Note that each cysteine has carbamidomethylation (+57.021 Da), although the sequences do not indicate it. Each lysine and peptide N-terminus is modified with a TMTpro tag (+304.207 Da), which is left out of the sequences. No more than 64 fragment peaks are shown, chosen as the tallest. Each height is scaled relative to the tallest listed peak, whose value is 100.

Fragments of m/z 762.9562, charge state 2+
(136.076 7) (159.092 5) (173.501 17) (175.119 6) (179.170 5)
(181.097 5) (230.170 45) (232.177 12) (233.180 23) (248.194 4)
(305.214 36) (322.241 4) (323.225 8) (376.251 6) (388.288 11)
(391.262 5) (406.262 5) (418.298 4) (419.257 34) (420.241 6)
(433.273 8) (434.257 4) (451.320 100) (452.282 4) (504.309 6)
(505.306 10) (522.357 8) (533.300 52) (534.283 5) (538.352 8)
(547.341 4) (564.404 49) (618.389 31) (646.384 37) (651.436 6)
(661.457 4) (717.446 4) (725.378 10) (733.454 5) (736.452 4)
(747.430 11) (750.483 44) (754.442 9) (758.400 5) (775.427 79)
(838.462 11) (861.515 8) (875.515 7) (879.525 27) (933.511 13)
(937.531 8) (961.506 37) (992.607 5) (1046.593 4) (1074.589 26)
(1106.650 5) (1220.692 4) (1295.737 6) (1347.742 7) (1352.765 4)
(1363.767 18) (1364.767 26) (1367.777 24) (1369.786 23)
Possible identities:
1) NNIEWLK	secure, 99%
PTMs: only the fixed ones
Chemical formula: C58[13C]14H115N13[15N]4O18
Theoretical neutral mass: 1523.8957 Da
Mass error: +1.4 ppm
Explained intensity: 63%
Protein match: Glutamyl aminopeptidase (Enpep, P50123)
Peak annotations:
159.092,imm(W)
305.214,whole tag
391.262,a1
419.257,b1
451.320,y1
505.306,a2
533.300,b2
564.404,y2
618.389,a3
646.384,b3
733.454,y3-NH3
747.430,a4
750.483,y3
754.442,precursor-NH3++
758.400,b4-NH3
775.427,b4
861.515,y4-H2O
879.525,y4
933.511,a5
961.506,b5
992.607,y5
1046.593,a6
1074.589,b6
1106.650,y6
Likely also present: QYELVVHEDMDVAK, charge 3, m/z 762.08; its peaks: y2 522.357, b3 725.378, y4 736.452, b4 838.462, b5 937.531

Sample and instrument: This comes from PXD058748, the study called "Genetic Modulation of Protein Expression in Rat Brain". organism=Rattus norvegicus. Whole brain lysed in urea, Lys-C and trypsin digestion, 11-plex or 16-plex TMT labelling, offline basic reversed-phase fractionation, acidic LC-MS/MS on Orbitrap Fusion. Conditions of this sample: material: whole brain. Digestion enzyme: trypsin. Recorded with HCD fragmentation (instrument: Orbitrap Fusion).